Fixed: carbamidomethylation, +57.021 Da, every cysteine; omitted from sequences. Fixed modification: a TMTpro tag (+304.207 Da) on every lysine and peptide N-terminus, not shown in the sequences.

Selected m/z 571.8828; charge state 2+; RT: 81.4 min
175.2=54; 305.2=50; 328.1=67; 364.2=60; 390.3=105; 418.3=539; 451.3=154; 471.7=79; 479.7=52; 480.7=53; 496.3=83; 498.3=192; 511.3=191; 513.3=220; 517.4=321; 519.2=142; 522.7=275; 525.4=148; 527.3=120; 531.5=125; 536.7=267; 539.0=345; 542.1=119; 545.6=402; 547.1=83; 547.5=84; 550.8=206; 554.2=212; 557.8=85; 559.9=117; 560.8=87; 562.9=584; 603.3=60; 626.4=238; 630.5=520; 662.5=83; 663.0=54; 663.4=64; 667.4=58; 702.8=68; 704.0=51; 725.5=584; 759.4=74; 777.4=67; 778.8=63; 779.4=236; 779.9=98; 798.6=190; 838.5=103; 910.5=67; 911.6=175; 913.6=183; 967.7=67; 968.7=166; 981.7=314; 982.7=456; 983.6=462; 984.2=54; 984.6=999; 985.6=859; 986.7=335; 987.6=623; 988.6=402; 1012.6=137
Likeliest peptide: LVLPALGR 99%
Elemental formula: C47[13C]7H96N12[15N]2O12 | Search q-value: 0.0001 | Taxon: Streptomyces formicae | Observed mass: 1141.751 Da
Matched peaks: 175.2 y1, 328.1 y3-NH3, 390.3 a1, 418.3 b1, 496.3 y5-NH3, 513.3 y5, 517.4 b2, 562.9 precursor-H2O(2+), 626.4 y6, 630.5 b3, 725.5 y7, 798.6 b5, 911.6 b6, 968.7 b7

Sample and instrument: Species: Streptomyces formicae. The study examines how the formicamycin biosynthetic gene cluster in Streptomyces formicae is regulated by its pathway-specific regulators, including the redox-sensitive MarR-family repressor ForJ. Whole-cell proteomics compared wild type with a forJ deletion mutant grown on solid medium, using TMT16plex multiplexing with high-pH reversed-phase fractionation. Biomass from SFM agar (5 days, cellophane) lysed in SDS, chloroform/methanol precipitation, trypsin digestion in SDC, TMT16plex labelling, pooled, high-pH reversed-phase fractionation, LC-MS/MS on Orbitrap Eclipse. Sample details: material: whole-cell biomass; medium: SFM agar; time: 5 days growth. enzyme=trypsin. Note that the data were acquired on Orbitrap Eclipse with CID fragmentation. Fragments were measured at unit resolution, so match them within 0.5 m/z.